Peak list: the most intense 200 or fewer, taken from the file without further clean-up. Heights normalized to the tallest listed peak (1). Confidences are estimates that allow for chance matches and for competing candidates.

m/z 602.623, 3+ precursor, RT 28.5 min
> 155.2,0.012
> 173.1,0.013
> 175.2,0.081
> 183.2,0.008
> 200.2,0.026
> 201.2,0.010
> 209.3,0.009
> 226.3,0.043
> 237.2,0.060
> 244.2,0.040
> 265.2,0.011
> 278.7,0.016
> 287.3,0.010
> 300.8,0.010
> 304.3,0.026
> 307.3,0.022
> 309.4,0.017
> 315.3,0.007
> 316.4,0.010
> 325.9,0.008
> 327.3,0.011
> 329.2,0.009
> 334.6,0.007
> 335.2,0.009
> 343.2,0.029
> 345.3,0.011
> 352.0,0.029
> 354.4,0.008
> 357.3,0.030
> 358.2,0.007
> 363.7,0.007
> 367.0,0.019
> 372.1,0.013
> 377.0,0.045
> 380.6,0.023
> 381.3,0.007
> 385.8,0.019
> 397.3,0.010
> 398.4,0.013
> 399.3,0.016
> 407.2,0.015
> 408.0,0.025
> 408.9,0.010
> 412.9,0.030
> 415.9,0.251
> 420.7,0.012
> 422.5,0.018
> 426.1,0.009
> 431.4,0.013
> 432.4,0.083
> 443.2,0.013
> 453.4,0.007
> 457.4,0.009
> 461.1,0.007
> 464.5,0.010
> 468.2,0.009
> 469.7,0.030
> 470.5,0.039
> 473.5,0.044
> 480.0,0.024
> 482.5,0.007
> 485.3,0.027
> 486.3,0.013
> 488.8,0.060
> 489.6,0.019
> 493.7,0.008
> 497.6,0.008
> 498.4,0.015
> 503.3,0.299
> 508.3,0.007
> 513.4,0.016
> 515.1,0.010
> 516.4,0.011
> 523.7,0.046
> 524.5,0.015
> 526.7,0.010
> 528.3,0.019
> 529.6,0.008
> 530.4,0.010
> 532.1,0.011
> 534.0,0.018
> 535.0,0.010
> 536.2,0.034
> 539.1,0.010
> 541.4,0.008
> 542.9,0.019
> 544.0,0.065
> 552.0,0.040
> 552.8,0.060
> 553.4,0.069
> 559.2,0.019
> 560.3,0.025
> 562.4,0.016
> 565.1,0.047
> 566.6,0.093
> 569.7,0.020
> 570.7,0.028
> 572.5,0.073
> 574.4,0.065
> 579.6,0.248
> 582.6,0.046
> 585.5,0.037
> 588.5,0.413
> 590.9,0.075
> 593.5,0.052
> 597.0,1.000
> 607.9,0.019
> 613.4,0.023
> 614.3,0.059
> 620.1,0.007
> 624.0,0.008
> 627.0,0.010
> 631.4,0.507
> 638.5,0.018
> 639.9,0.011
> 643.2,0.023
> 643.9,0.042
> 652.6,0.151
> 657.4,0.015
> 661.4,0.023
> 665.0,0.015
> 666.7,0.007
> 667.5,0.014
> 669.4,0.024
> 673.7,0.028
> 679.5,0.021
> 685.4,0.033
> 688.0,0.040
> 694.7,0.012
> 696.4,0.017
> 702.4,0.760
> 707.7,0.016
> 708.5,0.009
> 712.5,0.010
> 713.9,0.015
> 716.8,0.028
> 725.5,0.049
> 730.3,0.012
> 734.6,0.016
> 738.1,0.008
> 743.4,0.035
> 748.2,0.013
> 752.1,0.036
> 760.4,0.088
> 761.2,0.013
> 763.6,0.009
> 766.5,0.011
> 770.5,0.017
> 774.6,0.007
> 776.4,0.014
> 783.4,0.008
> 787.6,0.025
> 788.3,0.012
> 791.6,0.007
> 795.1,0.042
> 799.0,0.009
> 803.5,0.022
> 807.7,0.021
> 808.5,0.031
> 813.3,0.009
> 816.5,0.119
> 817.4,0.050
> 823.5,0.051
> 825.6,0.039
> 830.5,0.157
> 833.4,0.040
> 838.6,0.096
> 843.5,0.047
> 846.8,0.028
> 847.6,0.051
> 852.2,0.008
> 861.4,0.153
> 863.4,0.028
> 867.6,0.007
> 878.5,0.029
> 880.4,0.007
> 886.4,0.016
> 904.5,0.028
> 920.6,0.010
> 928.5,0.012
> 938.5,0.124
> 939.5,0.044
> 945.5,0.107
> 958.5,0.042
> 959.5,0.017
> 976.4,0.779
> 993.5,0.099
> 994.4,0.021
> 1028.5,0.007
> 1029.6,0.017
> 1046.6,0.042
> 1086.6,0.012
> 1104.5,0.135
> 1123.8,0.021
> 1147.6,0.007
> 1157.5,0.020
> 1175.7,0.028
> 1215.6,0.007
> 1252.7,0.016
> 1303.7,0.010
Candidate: LSRQDC(+57.02)TDKAQAQER
Confidence: 99%
Modifications: carbamidomethylation on C6
Chemical formula: C70H120N26O28S
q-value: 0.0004
Source protein: Cilia- and flagella-associated protein 418 (CFAP418, A0A6J0SXG2)
Organism: Pogona vitticeps
Residues whose order the peaks leave open: L1-S2, D5-C6
Fragment matches:
175.2,y1
304.3,y2
357.3,b3
358.2,b3 M+1
415.9,y7(2+)
432.4,y3
485.3,b4
488.8,b8(2+)
503.3,y4
552.8,b9(2+)
579.6,b10-H2O(2+)
588.5,b10(2+)
597.0,precursor-H2O(3+)
613.4,y5-H2O
614.3,y5-NH3
631.4,y5
652.6,b11(2+)
661.4,y11(2+)
685.4,y6-NH3
688.0,b12(2+)
702.4,y6
725.5,y12(2+)
752.1,b13(2+)
760.4,b6
761.2,b6 M+1
803.5,y13(2+)
816.5,b14(2+)
830.5,y7
843.5,b7-H2O
861.4,b7
945.5,y8
958.5,b8-H2O
959.5,b8-H2O M+1
976.4,b8
1046.6,y9
1104.5,b9
1175.7,b10

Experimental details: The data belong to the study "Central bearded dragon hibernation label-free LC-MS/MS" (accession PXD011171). Sample organism: Pogona vitticeps. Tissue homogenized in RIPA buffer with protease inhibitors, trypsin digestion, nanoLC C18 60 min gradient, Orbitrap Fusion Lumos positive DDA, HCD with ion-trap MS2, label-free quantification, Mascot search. The proteins had been digested by trypsin. Instrument: Orbitrap Fusion Lumos. The fragment scans are low resolution (about ±0.5 m/z).